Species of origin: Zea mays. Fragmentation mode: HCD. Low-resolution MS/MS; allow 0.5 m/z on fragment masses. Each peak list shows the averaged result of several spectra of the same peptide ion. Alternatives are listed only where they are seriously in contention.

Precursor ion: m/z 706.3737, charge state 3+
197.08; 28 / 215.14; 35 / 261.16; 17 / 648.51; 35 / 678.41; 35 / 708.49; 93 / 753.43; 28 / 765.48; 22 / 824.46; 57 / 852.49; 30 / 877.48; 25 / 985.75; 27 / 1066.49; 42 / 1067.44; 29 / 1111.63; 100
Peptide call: FPTIKDPDHEIAFQLFAK 90%
Calculated monoisotopic mass: 2116.0993 Da | Intensity explained: 46% | From protein: DNA-directed RNA polymerase subunit beta (rpoB, P16023) | Residues: 38-55
Identified fragments: 708.49 -> y12++, 753.43 -> y6+, 824.46 -> y7+, 985.75 -> y17++, 1066.49 -> y9+, 1067.44 -> y9+ isotope